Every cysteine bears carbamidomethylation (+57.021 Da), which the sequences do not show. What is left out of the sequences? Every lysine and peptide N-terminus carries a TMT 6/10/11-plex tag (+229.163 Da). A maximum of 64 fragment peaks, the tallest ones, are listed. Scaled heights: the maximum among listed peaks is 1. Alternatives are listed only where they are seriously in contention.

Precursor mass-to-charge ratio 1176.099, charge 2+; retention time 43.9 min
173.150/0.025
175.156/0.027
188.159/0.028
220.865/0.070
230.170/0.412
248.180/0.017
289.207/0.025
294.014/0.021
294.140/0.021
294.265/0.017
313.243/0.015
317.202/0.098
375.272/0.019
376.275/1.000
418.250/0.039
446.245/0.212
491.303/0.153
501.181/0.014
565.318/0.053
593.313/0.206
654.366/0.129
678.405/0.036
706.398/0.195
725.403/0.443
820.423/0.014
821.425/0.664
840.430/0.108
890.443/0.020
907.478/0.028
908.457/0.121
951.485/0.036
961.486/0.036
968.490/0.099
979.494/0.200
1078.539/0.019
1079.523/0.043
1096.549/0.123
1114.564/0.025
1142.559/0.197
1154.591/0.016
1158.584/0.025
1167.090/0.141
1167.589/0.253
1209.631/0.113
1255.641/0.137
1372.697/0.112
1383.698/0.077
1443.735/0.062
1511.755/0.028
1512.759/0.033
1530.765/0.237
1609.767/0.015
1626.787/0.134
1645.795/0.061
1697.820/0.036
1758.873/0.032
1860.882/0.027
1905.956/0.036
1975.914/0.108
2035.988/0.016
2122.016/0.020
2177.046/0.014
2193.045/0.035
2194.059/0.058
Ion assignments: 230.170 [cleaved tag], 289.207 [a1], 317.202 [b1], 376.275 [y1], 418.250 [a2], 446.245 [b2], 491.303 [y2], 565.318 [a3], 593.313 [b3], 654.366 [y3], 678.405 [a4], 706.398 [b4], 725.403 [y4], 821.425 [b5], 840.430 [y5], 890.443 [b6-H2O], 908.457 [b6], 961.486 [b7-H2O], 968.490 [y6], 979.494 [b7], 1078.539 [y7-H2O], 1079.523 [y7-NH3], 1096.549 [y7], 1114.564 [a8], 1142.559 [b8], 1167.090 [parent-H2O 2+], 1167.589 [parent-NH3 2+], 1209.631 [y8], 1255.641 [b9], 1372.697 [y9], 1383.698 [b10], 1443.735 [y10], 1511.755 [b11], 1512.759 [y11-H2O], 1530.765 [y11], 1609.767 [b12-NH3], 1626.787 [b12], 1645.795 [y12], 1697.820 [b13], 1758.873 [y13], 1860.882 [b14], 1905.956 [y14], 1975.914 [b15]
Assignment: SEFLDSAYLQQDAYDK
Match probability: 99%
Modified residues: only the fixed ones; Chemical formula: C100[13C]8H161N21[15N]2O35; Theoretical neutral mass: 2350.1735 Da; Bond coverage: 15 of 15; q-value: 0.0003; Source protein: V-type ATP synthase alpha chain (atpA, A0ABX6NM12); Taxon: Oceanidesulfovibrio marinus; Observed mass: 2350.183 Da; Residues whose order the peaks leave open: none

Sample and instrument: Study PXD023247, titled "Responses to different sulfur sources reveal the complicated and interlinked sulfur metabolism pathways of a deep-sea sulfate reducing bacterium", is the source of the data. Taxon: Oceanidesulfovibrio marinus. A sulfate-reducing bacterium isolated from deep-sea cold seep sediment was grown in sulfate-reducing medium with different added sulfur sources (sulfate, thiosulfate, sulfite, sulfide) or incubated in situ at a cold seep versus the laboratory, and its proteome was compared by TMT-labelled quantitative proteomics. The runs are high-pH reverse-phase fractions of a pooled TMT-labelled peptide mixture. The sample: run type: fraction series; strain: CS1; material: cells. The protease here was trypsin. MS instrument: Q Exactive Plus | fragmentation: HCD.